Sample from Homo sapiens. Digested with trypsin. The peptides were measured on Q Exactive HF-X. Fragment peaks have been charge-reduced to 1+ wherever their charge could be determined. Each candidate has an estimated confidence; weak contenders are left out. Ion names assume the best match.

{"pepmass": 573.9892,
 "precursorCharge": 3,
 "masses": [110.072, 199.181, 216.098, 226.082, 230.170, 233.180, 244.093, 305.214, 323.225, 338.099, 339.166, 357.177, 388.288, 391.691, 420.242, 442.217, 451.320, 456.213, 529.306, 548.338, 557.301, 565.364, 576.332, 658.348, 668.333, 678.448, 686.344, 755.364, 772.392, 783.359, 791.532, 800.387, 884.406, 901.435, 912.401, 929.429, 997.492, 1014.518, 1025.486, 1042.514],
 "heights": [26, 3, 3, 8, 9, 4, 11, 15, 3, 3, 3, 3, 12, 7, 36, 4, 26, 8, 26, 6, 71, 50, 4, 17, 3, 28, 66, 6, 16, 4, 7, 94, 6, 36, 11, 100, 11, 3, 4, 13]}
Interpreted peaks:
110.072 imm(H)
216.098 int(EN-CO)
226.082 int(EN-H2O)
244.093 int(EN)
305.214 whole tag
339.166 int(NEL-H2O)
357.177 int(NEL)
391.691 b4-H2O 2+
420.242 b1
451.320 y1
456.213 b5-H2O 2+
529.306 a2
548.338 y2-NH3
557.301 b2
565.364 y2
658.348 a3
668.333 b3-H2O
678.448 y3
686.344 b3
772.392 a4
783.359 b4-NH3
791.532 y4
800.387 b4
901.435 a5
912.401 b5-NH3
929.429 b5
1014.518 a6
1025.486 b6-NH3
1042.514 b6
Possible peptides:
1. (tmtpro)-DHENELLNK(tmtpro) (99%)
Formula: C62[13C]14H124N16[15N]4O24; Monoisotopic mass: 1718.9448 Da; Bonds covered: 8 of 8; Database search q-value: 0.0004; Protein match: Complement C2 (C2, P06681); Protein's organism: Homo sapiens